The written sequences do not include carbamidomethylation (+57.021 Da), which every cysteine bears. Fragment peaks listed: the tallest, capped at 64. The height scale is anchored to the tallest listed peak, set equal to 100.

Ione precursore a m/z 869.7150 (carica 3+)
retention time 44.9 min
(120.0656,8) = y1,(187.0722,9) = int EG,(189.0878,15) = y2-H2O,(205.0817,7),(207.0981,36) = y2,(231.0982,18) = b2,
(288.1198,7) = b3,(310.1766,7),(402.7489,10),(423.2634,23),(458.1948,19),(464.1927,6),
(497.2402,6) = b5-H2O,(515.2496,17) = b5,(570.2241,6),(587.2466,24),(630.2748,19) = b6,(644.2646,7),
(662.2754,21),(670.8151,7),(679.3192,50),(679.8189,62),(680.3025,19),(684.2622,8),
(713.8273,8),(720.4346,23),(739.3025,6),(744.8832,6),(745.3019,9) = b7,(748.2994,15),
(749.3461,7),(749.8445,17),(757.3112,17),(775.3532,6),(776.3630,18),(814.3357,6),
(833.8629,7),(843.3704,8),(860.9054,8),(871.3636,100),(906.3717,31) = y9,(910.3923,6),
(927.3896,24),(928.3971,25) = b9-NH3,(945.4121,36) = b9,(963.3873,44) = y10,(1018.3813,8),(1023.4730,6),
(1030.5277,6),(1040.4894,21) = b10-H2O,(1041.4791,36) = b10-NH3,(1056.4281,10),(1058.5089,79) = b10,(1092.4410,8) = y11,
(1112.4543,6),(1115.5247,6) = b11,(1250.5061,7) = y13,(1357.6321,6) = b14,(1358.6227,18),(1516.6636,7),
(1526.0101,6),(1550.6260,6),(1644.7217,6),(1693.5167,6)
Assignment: TEGNIDDSLIGGNASAEGPEGEGTEST 0.99
Monoisotopic mass: 2606.1104 Da; Error: +4.9 ppm; Share of listed intensity explained: 41%; Protein match: Translationally-controlled tumor protein (TPT1, P13693); Species: Homo sapiens; Neutral mass: 2606.123 Da; Residues whose order the peaks leave open: T1-E2, N4-I5, S8-L9, G12-A14, S15-A16, P19-E25

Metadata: Taxonomy: Homo sapiens. The technique used to fragment the peptides was HCD.